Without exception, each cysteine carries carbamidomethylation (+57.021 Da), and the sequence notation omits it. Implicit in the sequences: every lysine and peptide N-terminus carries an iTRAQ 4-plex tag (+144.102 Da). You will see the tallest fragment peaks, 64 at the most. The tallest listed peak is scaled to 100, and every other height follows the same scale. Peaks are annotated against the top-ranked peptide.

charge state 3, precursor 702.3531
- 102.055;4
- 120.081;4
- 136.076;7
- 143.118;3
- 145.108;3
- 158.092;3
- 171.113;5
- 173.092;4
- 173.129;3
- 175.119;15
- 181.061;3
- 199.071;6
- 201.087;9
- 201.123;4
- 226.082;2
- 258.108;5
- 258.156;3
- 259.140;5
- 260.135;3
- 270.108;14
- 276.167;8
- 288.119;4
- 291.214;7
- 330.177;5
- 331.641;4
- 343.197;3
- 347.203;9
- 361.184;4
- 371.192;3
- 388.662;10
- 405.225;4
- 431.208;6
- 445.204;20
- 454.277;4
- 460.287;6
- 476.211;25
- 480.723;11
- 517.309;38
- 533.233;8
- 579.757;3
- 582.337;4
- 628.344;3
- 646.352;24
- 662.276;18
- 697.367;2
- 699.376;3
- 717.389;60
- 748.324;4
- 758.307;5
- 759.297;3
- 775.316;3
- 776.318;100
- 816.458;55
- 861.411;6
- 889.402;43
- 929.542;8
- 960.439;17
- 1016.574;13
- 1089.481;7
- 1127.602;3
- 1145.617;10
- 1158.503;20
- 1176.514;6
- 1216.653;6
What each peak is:
y1 175.119
y2 276.167
y3 347.203
y4 460.287
y5 517.309
y6 646.352
y7 717.389
y8 816.458
y9 929.542
y10 1016.574
y11 1145.617
y12 1216.653
b1 260.135
b2 361.184
b3 476.211
b4 533.233
b5 662.276
b6 776.318
b7 889.402
b8 960.439
b9 1089.481
b10 1176.514
y1-NH3 158.092
y2-H2O 258.156
y2-NH3 259.140
y3-NH3 330.177
y6-H2O 628.344
y7-H2O 699.376
y11-H2O 1127.602
b6-H2O 758.307
b6-NH3 759.297
b10-H2O 1158.503
a6 748.324
a7 861.411
VA-CO internal 143.118
VA internal 171.113
AT internal 173.092
SL-CO internal 173.129
AE internal 201.087
SL internal 201.123
AEG internal 258.108
AES-H2O internal 270.108
AES internal 288.119
GLAT internal 343.197
AEGL internal 371.192
immonium E 102.055
whole tag 145.108
Assignment: DTN[Deamidated]GENIAESLVAEGLATR (confidence 0.99)
Calculated monoisotopic mass: 2104.0406 Da
Precursor error: -1.5 ppm
Cleavages seen: 18 of 18
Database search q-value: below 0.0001
From protein: Staphylococcal nuclease domain-containing protein 1 (Snd1, Q78PY7)
Position in protein: 117-135
Taxon: Mus musculus
Observed mass: 2104.037 Da

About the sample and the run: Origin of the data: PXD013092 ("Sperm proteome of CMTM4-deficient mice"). The sample was taken from Mus musculus. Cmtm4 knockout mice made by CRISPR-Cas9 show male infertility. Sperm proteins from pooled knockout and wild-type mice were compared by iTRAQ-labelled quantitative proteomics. Recorded for this sample: material: sperm; itraq mix: Cmtm4 knockout and wild type. The digest was prepared with trypsin. Data acquired on Q Exactive.